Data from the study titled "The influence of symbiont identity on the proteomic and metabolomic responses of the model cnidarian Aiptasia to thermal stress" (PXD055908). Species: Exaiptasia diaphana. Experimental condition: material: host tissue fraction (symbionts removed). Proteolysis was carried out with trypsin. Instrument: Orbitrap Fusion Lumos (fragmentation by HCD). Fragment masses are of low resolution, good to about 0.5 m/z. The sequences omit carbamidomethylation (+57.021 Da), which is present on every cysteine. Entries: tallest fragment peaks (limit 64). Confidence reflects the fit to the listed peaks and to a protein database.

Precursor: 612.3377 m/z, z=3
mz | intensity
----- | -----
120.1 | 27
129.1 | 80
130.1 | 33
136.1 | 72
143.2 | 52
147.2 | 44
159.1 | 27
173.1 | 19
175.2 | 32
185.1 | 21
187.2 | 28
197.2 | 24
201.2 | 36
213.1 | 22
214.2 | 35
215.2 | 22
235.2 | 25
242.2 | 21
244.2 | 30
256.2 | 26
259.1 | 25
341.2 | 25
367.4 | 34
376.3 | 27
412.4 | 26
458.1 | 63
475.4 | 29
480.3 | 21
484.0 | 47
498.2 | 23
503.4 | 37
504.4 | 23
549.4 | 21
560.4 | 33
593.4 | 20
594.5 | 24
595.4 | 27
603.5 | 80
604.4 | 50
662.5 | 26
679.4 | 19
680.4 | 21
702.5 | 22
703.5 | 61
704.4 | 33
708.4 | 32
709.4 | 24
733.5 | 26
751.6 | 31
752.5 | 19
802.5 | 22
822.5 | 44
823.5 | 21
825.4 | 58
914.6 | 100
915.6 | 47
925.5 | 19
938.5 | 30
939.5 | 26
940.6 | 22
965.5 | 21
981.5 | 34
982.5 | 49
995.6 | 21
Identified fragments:
  147.2 y1
  503.4 y4
  702.5 y6
  914.6 y8
  480.3 b5
  593.4 b6
  680.4 b7
  751.6 b8
  376.3 b8++
  822.5 b9
  129.1 y1-H2O
  995.6 y9-H2O
  662.5 b7-H2O
  733.5 b8-H2O
  752.5 b8 iso1
  823.5 b9 iso1
  915.6 y8 iso1
First choice: AHSAILSAAVPDQAIKDK
Confidence in the match: 0.99
Other contenders: n/a
PTMs: none; Formula: C80H135N23O26; Theoretical neutral mass: 1833.9949 Da; Error: -2.0 ppm; Backbone bonds with an ion: 9 of 17; Measured neutral mass: 1833.991 Da